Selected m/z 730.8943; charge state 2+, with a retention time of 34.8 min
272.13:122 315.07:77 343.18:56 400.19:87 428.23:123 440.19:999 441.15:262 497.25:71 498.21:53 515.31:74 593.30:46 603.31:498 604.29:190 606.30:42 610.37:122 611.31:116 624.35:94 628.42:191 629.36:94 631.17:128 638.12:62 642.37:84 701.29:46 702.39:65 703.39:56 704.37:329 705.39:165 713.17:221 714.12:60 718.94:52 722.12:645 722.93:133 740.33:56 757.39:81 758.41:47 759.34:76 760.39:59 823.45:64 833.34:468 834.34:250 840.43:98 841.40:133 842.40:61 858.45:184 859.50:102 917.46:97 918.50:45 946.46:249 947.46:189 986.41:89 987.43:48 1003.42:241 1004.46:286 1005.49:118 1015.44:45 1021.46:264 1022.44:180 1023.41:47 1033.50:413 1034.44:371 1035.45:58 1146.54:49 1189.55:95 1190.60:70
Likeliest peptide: LSNLSLETYPAPR (0.99)
Molecular formula: C65H105N17O21 | Bond coverage: 9 of 12 | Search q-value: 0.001 | Measured neutral mass: 1459.774 Da
Interpreted peaks:
272.13 122 y(2)
315.07 77 b(3)
343.18 56 y(3)
400.19 87 a(4)
428.23 123 b(4)
440.19 999 y(4)
441.15 262 y(4)+i
497.25 71 b(5)-H2O
498.21 53 ?
515.31 74 b(5)
593.30 46 ?
603.31 498 y(5)
604.29 190 y(5)+i
606.30 42 ?
610.37 122 b(6)-H2O
611.31 116 ?
624.35 94 ?
628.42 191 b(6)
629.36 94 b(6)+i
631.17 128 ?
638.12 62 ?
642.37 84 ?
701.29 46 ?
702.39 65 ?
703.39 56 ?
704.37 329 y(6)
705.39 165 y(6)+i
713.17 221 ?
714.12 60 ?
718.94 52 ?
722.12 645 precursor-H2O^2
722.93 133 ?
740.33 56 b(7)-NH3
757.39 81 b(7)
758.41 47 b(7)+i
759.34 76 ?
760.39 59 ?
823.45 64 ?
833.34 468 y(7)
834.34 250 y(7)+i
840.43 98 b(8)-H2O
841.40 133 b(8)-NH3
842.40 61 b(8)-NH3+i
858.45 184 b(8)
859.50 102 b(8)+i
917.46 97 ?
918.50 45 ?
946.46 249 y(8)
947.46 189 y(8)+i
986.41 89 ?
987.43 48 ?
1003.42 241 b(9)-H2O
1004.46 286 b(9)-NH3
1005.49 118 b(9)-NH3+i
1015.44 45 y(9)-H2O
1021.46 264 b(9)
1022.44 180 b(9)+i
1023.41 47 ?
1033.50 413 y(9)
1034.44 371 ?
1035.45 58 ?
1146.54 49 y(10)
1189.55 95 b(11)
1190.60 70 b(11)+i

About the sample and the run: Sample conditions: run type: standard; material: synthetic tryptic peptide pool. Instrument = Orbitrap Fusion ETD; fragmentation = CID. Fragment m/z values are accurate only to about 0.5. These are synthetic peptides, not a digest.